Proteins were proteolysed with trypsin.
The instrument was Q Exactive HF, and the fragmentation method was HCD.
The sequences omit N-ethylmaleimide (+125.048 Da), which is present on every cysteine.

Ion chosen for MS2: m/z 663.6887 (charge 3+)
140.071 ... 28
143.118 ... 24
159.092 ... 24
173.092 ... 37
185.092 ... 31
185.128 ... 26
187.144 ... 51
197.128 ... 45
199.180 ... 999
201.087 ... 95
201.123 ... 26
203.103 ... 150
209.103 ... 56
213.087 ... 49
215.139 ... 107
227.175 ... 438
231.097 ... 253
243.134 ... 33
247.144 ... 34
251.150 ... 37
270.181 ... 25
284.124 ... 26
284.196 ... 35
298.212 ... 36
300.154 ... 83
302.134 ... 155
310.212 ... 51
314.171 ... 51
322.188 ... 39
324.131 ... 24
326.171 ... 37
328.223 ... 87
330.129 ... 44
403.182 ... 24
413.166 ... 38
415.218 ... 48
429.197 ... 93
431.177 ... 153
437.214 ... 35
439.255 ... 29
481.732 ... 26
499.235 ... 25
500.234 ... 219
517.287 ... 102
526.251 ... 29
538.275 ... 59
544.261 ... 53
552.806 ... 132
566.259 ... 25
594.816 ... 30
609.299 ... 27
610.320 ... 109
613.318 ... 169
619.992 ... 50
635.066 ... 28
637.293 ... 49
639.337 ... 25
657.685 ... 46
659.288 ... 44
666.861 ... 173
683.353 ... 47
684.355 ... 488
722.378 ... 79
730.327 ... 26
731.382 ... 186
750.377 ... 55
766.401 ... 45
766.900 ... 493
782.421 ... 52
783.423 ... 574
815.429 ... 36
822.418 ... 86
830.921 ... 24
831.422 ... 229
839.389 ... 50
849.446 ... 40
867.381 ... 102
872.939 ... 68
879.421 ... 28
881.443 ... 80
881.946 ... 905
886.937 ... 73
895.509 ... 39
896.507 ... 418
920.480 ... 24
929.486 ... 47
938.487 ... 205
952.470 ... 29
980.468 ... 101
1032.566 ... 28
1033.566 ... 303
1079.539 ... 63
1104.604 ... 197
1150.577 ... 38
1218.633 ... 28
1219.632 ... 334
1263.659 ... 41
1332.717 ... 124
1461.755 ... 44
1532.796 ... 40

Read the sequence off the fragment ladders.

The precursor at m/z 663.6887, charge 3+, has a neutral mass of 1988.044 Da.

For the y series, read from the C-terminus and start from water plus a proton (19.018):
y ion 300.154: +281.136 = an unread stretch
y ion 429.197: +129.043 = E
y ion 500.234: +71.037 = A
y ion 613.318: +113.084 = L/I
y ion 684.355: +71.037 = A
y ion 783.423: +99.068 = V
y ion 896.507: +113.084 = L/I
y ion 1033.566: +137.059 = H
y ion 1104.604: +71.038 = A
y ion 1219.632: +115.028 = D
y ion 1332.717: +113.085 = L/I
y ion 1461.755: +129.038 = E
y ion 1532.796: +71.041 = A
Remaining mass between the last y ion and MH+: 456.26 = an unread stretch

b series, N-terminal end first, starting from the mass of a proton (1.007):
b2 227.175: +226.168 = perhaps L/I + L/I
b3 328.223: +101.048 = T

Given the precursor mass, the b ion at 328.223 and the y ion at 1532.796 break bonds that are 129.04 apart: E

These steps get as far as [226.168 Da]TEAELDAHLVALAE[281.136 Da], leaving the gaps open. I and L are not distinguished.

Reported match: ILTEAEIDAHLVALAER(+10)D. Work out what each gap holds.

IL weighs 226.168, for the gap of 226.168.
R(+10)D weighs 281.136, for the gap of 281.136.
Calculated mass 1988.045 Da; observed 1988.044 Da.

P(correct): 0.99
Interpreted peaks: 173.092 = EA-CO internal, 185.128 = AL internal, 187.144 = LT-CO internal, 197.128 = LT-H2O internal, 199.180 = a2, 201.087 = EA internal, 203.103 = TE-CO internal, 209.103 = AH internal, 213.087 = TE-H2O internal, 215.139 = LT internal, 227.175 = b2, 231.097 = TE internal, 243.134 = EI internal, 251.150 = HL internal, 284.124 = TEA-H2O internal, 284.196 = LVA internal, 300.154 = y2, 302.134 = TEA internal, 310.212 = b3-H2O, 314.171 = AEI internal, 322.188 = AHL internal, 324.131 = DAH internal, 328.223 = b3, 330.129 = EAE internal, 415.218 = LTEA internal, 429.197 = y3, 431.177 = TEAE internal, 437.214 = IDAH internal, 439.255 = b4-H2O, 500.234 = y4, 517.287 = y9²⁺, 538.275 = b10-H2O²⁺, 552.806 = y10²⁺, 594.816 = b11-H2O²⁺, 610.320 = y11²⁺, 613.318 = y5, 639.337 = b6-H2O, 657.685 = precursor-H2O³⁺, 666.861 = y12²⁺, 684.355 = y6, 722.378 = y13-H2O²⁺, 731.382 = y13²⁺, 766.401 = y7-NH3, 766.900 = y14²⁺, 783.423 = y7, 822.418 = y15-H2O²⁺, 831.422 = y15²⁺, 872.939 = y16-H2O²⁺, 881.946 = y16²⁺, 896.507 = y8, 929.486 = y17-H2O²⁺, 938.487 = y17²⁺, 1033.566 = y9, 1104.604 = y10, 1219.632 = y11, 1332.717 = y12, 1461.755 = y13, 1532.796 = y14